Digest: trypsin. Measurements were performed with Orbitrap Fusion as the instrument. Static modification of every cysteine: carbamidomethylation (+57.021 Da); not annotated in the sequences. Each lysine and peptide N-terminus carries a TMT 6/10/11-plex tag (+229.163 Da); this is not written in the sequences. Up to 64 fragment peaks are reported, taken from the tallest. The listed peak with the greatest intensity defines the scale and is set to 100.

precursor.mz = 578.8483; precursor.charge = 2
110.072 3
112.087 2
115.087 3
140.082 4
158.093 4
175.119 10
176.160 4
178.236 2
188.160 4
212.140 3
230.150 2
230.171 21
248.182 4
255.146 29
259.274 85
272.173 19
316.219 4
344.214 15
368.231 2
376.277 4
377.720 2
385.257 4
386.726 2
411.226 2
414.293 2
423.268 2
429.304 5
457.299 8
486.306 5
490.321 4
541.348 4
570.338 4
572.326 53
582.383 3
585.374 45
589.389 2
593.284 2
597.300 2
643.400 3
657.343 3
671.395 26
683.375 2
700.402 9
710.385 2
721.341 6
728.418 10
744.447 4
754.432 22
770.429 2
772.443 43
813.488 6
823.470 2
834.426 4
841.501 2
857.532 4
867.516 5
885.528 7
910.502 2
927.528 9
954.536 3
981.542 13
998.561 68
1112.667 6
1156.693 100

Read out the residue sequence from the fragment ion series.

Charge 2+ and m/z 578.8483 put the neutral mass of the precursor at 1155.682 Da.

y series, reading in from the C-terminus, initial value water plus a proton (19.018):
y1 175.119: +156.101 = R
y2 272.173: +97.054 = P
y3 385.257: +113.084 = L/I
y4 486.306: +101.049 = T
y5 585.374: +99.068 = V
y6 700.402: +115.028 = D
y7 813.488: +113.086 = L/I
From the last y ion to the whole peptide (MH+): 343.20 = N with the terminal +229.16

Reading the b ions from the N-terminus, with a proton (1.007) as the start:
b1 344.214: +343.207 = N with the terminal +229.16
b2 457.299: +113.085 = L/I
b3 572.326: +115.027 = D
b4 671.395: +99.069 = V
b5 772.443: +101.048 = T
b6 885.528: +113.085 = L/I
Taking water and the last b ion from MH+ leaves 253.15 = a gap that could be P + R

Peptide matched to the spectrum: NIDVTIPR, computed mass 1155.681 Da. Telling L from I takes more than these masses.

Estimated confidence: 99%
Peak identities: 112.087: Imm-R-NH3; 158.093: y1-NH3; 175.119: y1; 230.171: whole tag; 255.146: y2-NH3; 272.173: y2; 316.219: a1; 344.214: b1; 368.231: y3-NH3; 385.257: y3; 429.304: a2; 457.299: b2; 486.306: y4; 570.338: parent-NH3(2+); 572.326: b3; 585.374: y5; 643.400: a4; 671.395: b4; 683.375: y6-NH3; 700.402: y6; 744.447: a5; 754.432: b5-H2O; 772.443: b5; 813.488: y7; 857.532: a6; 867.516: b6-H2O; 885.528: b6; 1156.693: parent
Probable second peptide in the scan: M[Oxidation]SEQLIQAVNK/3 at m/z 579.00, with 376.277: y1; 490.321: y2; 589.389: y3; 593.284: b3; 721.341: b4; 834.426: b5